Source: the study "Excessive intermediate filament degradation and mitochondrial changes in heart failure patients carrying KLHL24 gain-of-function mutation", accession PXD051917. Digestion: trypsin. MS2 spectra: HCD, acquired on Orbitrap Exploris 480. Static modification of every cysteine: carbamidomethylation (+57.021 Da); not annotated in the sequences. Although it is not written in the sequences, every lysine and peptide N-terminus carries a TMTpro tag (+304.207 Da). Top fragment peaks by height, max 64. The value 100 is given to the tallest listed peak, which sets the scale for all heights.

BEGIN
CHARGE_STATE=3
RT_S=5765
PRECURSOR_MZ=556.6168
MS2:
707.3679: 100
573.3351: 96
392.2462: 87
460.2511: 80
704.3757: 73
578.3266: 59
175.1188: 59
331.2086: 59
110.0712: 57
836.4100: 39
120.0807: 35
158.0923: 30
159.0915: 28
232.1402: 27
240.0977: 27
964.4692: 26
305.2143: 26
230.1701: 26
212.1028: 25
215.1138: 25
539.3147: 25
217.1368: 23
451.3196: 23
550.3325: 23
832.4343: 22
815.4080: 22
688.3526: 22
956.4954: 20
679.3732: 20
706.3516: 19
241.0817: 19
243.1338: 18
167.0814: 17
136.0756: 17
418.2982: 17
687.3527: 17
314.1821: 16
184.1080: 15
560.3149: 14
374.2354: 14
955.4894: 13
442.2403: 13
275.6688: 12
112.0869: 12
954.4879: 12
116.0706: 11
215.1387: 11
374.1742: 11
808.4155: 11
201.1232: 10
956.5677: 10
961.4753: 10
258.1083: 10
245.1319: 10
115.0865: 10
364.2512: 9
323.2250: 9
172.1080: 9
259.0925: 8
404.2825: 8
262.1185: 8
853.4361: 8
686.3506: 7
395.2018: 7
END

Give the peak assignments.
y1	175.1188
y2	232.1402
y3	331.2086
y4	460.2511
y5	573.3351
y6	704.3757
y7	832.4343
y8	961.4753
b1	392.2462
b2	578.3266
b3	707.3679
b4	836.4100
b5	964.4692
y1-NH3	158.0923
y2-NH3	215.1138
y3-NH3	314.1821
y4-H2O	442.2403
y6-NH3	687.3527
y7-NH3	815.4080
b2-H2O	560.3149
a1	364.2512
a2	550.3325
a3	679.3732
a4	808.4155
int(IE-CO)	215.1387
int(MI-CO)	217.1368
int(EQ-H2O)	240.0977
int(EE-H2O)	241.0817
int(IE)	243.1338
int(MI)	245.1319
int(EQ)	258.1083
int(EE)	259.0925
int(MIE)	374.1742
immonium R-NH3	112.0869
immonium W	159.0915
tag ion	305.2143

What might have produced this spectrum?
SWEEQMIEVGR
Estimated confidence: 99%

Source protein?
Transcription factor A, mitochondrial (TFAM, Q00059), residues 217 to 227.

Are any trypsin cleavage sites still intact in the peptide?
No, none.

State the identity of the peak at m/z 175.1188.
At m/z 175.1188 the ion is y1, which denotes the last residue (R), charge 1+.

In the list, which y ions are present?
y1, y2, y3, y4, y5, y6, y7 and y8.